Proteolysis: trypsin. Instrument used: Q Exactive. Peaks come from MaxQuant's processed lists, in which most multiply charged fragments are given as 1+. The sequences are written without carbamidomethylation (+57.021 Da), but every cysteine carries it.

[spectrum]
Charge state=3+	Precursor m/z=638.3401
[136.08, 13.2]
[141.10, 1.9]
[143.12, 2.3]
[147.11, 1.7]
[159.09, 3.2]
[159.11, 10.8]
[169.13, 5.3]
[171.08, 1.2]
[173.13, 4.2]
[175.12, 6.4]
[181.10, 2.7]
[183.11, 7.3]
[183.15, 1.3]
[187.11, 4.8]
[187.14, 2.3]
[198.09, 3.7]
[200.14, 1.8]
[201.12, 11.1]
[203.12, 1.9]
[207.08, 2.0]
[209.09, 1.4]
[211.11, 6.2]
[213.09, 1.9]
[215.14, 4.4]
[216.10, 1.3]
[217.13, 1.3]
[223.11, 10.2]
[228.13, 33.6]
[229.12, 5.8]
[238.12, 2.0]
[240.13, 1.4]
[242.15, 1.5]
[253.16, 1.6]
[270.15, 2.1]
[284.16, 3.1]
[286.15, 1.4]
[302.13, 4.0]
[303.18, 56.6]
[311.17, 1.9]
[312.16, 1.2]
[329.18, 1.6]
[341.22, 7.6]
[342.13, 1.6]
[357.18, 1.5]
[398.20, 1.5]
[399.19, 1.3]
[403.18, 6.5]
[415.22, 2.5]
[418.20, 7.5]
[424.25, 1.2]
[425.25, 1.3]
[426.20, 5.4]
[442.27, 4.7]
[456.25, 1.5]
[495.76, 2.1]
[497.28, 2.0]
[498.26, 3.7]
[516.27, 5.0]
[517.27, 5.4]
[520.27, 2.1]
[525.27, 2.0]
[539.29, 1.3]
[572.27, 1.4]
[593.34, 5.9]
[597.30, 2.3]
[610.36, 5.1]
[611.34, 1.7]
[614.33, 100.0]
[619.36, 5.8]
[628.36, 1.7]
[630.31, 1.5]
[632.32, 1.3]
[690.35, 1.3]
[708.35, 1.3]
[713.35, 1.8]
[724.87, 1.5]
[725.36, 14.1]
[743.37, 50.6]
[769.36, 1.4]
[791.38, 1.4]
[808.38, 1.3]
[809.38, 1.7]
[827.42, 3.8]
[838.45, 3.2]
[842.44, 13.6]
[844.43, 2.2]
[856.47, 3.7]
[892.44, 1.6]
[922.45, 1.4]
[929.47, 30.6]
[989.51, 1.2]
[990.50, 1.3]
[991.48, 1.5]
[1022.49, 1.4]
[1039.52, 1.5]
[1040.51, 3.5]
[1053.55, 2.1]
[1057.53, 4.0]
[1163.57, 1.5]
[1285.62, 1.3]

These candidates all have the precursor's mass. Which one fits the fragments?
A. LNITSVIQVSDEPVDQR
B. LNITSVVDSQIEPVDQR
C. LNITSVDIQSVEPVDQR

C.

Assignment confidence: firm, 99%
Matched peaks:
614.33 → y(5)
303.18 → y(2)
743.37 → y(6)
228.13 → b(2)
929.47 → y(8)
725.36 → y(6)-H2O
842.44 → y(7)
201.12 → int. DI-CO
159.11 → int. SV-CO
341.22 → b(3)
418.20 → y(3)
403.18 → int. TSVD
175.12 → y(1)
211.11 → b(2)-NH3
229.12 → int. DI
517.27 → y(4)
610.36 → b(6)-H2O
187.11 → int. SV
442.27 → b(4)
215.14 → int. IT
302.13 → int. SVD
1057.53 → y(9)
856.47 → b(8)
198.09 → int. QS-H2O
1040.51 → y(9)-NH3
415.22 → int. SVDI
187.14 → int. IT-CO
597.30 → y(5)-NH3
520.27 → y(9)-H2O^2+
1053.55 → b(10)-H2O
311.17 → int. NIT-H2O
200.14 → a(2)
628.36 → b(6)
611.34 → b(6)-NH3
329.18 → int. NIT
1039.52 → y(9)-H2O
456.25 → int. VDIQ
357.18 → int. DIQ
242.15 → int. IQ
286.15 → y(2)-NH3
216.10 → int. QS
1285.62 → y(11)
425.25 → b(4)-NH3
424.25 → b(4)-H2O
312.16 → int. PVD